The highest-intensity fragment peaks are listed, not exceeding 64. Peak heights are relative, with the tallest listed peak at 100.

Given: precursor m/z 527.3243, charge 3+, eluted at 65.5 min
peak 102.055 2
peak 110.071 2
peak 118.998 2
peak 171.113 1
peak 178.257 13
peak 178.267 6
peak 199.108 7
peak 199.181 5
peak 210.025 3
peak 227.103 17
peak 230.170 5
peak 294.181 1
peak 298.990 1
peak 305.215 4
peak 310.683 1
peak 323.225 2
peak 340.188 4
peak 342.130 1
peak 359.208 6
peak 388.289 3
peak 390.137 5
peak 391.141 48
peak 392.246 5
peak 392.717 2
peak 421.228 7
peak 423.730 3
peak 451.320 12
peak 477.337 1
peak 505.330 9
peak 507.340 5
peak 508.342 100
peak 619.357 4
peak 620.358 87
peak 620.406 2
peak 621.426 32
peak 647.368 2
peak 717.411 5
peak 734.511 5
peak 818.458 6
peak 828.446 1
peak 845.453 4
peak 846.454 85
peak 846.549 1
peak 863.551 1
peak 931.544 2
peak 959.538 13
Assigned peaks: 102.06 (Imm-E) | 171.11 (internal-LG) | 199.11 (internal-PE-CO) | 227.10 (internal-PE) | 305.22 (intact tag) | 340.19 (internal-PEL) | 342.13 (internal-DPE) | 392.25 (b1) | 451.32 (y1) | 477.34 (a2) | 505.33 (b2) | 508.34 (y2) | 620.36 (b3) | 621.43 (y3) | 717.41 (b4) | 734.51 (y4) | 818.46 (a5) | 828.45 (b5-H2O) | 846.45 (b5) | 863.55 (y5) | 931.54 (a6) | 959.54 (b6)
Proposed peptide: [+304.2071]-SIDPELLGK[+304.2071]
Confidence: almost certain
Competing matches: none found
Mods: a TMTpro tag on the N-terminus and a TMTpro tag on K9
Theoretical neutral mass: 1578.9478 Da
Precursor mass error: +2.1 ppm
Explained intensity: 75%
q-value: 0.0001
Source protein: N-acetylglucosamine-6-sulfatase (Gns, Q8BFR4)
Precursor neutral mass: 1578.951 Da
Residues whose order the peaks leave open: none

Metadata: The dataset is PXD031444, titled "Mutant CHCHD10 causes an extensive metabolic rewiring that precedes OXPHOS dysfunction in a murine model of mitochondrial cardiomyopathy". Sample: Mus musculus. Conditions of this sample: material: heart. The proteins had been digested by trypsin. Instrument and fragmentation method: Orbitrap Fusion Lumos, HCD.